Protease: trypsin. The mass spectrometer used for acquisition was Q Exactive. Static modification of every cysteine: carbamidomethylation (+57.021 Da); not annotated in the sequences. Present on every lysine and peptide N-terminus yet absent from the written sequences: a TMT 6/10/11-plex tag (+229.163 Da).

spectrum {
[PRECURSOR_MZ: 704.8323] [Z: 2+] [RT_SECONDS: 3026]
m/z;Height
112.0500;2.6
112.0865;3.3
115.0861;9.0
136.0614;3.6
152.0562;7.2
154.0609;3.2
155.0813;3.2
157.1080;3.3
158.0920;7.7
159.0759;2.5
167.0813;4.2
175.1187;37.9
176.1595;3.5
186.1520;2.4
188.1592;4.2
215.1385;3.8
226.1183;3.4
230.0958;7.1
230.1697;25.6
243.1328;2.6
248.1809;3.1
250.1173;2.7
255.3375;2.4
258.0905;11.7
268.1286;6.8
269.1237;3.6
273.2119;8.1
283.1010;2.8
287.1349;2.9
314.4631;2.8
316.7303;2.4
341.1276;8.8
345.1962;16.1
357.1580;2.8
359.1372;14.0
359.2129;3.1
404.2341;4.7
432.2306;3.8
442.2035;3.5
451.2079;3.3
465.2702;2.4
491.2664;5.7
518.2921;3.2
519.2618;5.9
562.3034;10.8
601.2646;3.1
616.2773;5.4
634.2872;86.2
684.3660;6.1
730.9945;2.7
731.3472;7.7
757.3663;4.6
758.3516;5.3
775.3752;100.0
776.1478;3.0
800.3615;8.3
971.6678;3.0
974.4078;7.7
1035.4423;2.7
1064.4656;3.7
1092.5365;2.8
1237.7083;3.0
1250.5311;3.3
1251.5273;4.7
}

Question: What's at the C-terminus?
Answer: R (arginine).

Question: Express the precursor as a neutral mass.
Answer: 1407.650 Da, the result of (m/z minus 1.00728) times 2.

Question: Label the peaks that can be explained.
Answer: 775.3752 (y6), 634.2872 (b4), 175.1187 (y1), 230.1697 (intact tag), 345.1962 (b1), 359.1372 (internal PCT), 258.0905 (internal PC), 341.1276 (internal PCT-H2O), 158.0920 (y1-NH3), 974.4078 (b7-H2O), 230.0958 (internal PC-CO), 519.2618 (b3), 491.2664 (a3), 616.2773 (b4-H2O), 758.3516 (y6-NH3), 404.2341 (a2), 757.3663 (y6-H2O), 432.2306 (b2), 215.1385 (internal TI), 1064.4656 (y9), 157.1080 (y1-H2O), 112.0865 (immonium R-NH3), 518.2921 (y4), 601.2646 (internal PCTIE), 287.1349 (y2-NH3), 243.1328 (internal IE)

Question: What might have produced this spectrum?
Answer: DSSDPCTIER [0.99]

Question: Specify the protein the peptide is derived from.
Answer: TGF-beta-activated kinase 1 and MAP3K7-binding protein 3 (TAB3, Q8N5C8), residues 630 to 639.

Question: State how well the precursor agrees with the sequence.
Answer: Theoretical m/z 704.8324; mass error -0.2 ppm.

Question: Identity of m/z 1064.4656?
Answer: It is y9 at m/z 1064.4656: the last 9 residues (SSDPCTIER), charge 1+.